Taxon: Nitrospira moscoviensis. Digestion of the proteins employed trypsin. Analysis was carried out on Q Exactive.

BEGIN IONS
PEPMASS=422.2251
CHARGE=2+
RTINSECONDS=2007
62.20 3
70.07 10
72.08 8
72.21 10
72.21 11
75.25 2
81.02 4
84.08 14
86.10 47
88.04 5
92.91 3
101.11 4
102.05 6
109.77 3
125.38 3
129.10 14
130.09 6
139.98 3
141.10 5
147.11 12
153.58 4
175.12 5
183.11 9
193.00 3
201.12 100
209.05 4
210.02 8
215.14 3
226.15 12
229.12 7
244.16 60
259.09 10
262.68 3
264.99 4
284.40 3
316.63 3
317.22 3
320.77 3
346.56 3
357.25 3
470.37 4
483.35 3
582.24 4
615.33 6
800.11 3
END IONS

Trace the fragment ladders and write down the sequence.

The precursor m/z of 422.2251 at charge 2+ translates to a neutral mass of 842.436 Da.

The y series goes from the C-terminus, and its starting value is water plus a proton (19.018):
y1 147.11: +128.09 = K
y2 244.16: +97.05 = P
y3 357.25: +113.09 = L/I
y5 615.33: +258.08 = a gap consistent with E + E
Last y ion to MH+: 228.11 = a gap (could be D + L/I, or E + V, or M + P, in either order)

So far the sequence reads [gap 228.11][gap 258.08]LPK, with masses in place of the unread parts. L = Leu or Ile.

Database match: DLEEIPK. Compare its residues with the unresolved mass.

DL accounts for the 228.11 gap (calc. 228.111).
EE accounts for the 258.08 gap (calc. 258.085).
Calculated mass 842.439 Da; observed 842.436 Da.

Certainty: 0.85
Fragment assignments:
- imm. P, 70.07
- imm. K-NH3, 84.08
- imm. L/I, 86.10
- a1, 88.04
- imm. K, 101.11
- imm. E, 102.05
- y1-H2O, 129.10
- y1-NH3, 130.09
- y1, 147.11
- a2, 201.12
- y2-H2O, 226.15
- b2, 229.12
- y2, 244.16
- int. EE, 259.09
- y3, 357.25
- y5, 615.33